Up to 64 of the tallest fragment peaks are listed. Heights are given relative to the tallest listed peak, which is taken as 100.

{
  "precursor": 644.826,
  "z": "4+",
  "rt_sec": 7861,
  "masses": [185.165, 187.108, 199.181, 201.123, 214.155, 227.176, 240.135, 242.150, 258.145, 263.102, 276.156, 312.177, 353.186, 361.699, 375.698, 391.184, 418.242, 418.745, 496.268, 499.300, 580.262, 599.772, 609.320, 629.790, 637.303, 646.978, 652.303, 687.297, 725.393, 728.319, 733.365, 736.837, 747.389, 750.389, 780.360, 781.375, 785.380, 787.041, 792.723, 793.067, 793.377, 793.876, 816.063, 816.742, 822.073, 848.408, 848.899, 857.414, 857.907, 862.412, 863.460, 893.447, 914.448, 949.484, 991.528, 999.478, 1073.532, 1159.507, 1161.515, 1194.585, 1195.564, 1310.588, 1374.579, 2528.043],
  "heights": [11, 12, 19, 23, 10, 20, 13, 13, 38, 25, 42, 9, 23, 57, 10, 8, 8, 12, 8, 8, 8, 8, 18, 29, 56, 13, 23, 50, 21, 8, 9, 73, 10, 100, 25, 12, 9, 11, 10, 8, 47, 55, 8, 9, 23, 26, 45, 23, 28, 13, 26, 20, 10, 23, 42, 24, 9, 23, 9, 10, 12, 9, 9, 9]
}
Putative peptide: LSANHNILQIVDVC(cam)HDVEKDEK 99%
Elemental formula: C109H178N32O38S | Monoisotopic mass: 2575.2701 Da | Matched intensity: 63% | Backbone bonds with an ion: 14 of 21 | Protein: Probable ATP-dependent RNA helicase DDX5 (DDX5, P17844) | Measured neutral mass: 2575.275 Da | Residues whose order the peaks leave open: L1-S2, A3-N6, V17-K19, E21-K22
Labelled peaks: b7 = 750.389; y12^2 = 736.837; b6 = 637.303; y13^2 iso1 = 793.876; y11^2 = 687.297; y13^2 = 793.377; y14-NH3^2 = 848.899; b9 = 991.528; y2 = 276.156; y2-H2O = 258.145; y10^2 = 629.790; y14-H2O^2 = 848.408; b8 = 863.460; y8 = 999.478; y14^2 = 857.414; y9 = 1159.507; b2 = 201.123; internal IL = 227.176; internal IL-CO = 199.181; internal LQ = 242.150; y7 = 862.412; y6 = 747.389; internal LQ-CO = 214.155; y20^3 = 792.723; b7^2 = 375.698; b7-NH3 = 733.365; b9^2 = 496.268; y12-NH3^2 = 728.319; y3 = 391.184; y9^2 = 580.262

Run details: The sample material stems from Homo sapiens. Sample details: material: peripheral blood mononuclear cell nuclear extract; treatment: none (nuclear proteome); extract: nuclear extract, FASP digest; method: label-free, SAX fractionation; fraction: SAX pH 5. Note that fragmentation was by HCD.